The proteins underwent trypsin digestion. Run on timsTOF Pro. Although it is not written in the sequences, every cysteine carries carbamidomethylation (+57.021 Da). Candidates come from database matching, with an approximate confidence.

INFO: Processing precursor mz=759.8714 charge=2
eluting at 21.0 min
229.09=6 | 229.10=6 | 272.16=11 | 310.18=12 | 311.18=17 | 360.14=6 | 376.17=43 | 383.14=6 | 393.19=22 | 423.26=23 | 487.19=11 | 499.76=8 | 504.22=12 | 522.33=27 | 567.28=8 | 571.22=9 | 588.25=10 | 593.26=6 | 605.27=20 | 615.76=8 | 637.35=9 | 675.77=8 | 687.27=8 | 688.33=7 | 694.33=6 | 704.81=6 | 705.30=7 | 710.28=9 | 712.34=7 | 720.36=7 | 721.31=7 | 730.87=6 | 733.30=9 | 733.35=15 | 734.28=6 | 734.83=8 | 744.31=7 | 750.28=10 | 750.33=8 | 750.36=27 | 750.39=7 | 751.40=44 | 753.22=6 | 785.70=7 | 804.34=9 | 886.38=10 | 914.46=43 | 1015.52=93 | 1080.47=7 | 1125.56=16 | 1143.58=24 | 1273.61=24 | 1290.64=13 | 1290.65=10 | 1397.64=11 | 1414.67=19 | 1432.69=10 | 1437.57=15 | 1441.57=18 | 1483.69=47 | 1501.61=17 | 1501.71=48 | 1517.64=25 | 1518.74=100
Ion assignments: 310.18 is y2; 423.26 is y3; 522.33 is y4; 637.35 is y5; 751.40 is y6; 914.46 is y7; 1015.52 is y8; 1143.58 is y9; 1290.64 is y10; 229.09 is b2; 376.17 is b3; 504.22 is b4; 605.27 is b5; 1125.56 is y9-H2O; 1273.61 is y10-NH3; 694.33 is y11-NH3^2+; 487.19 is b4-NH3; 588.25 is b5-NH3; 750.33 is b6-H2O; 1518.74 is precursor
Peptide call: NNFQTYNDVLYK - firm
Modifications: none; Chemical formula: C69H99N17O22; Theoretical neutral mass: 1517.7151 Da; Matched intensity: 51%; From protein: leucine--tRNA ligase (PBANKA_1121700, A0A509APJ1); Taxon: Plasmodium berghei; Observed mass: 1517.728 Da; Order taken from the database: Y11-K12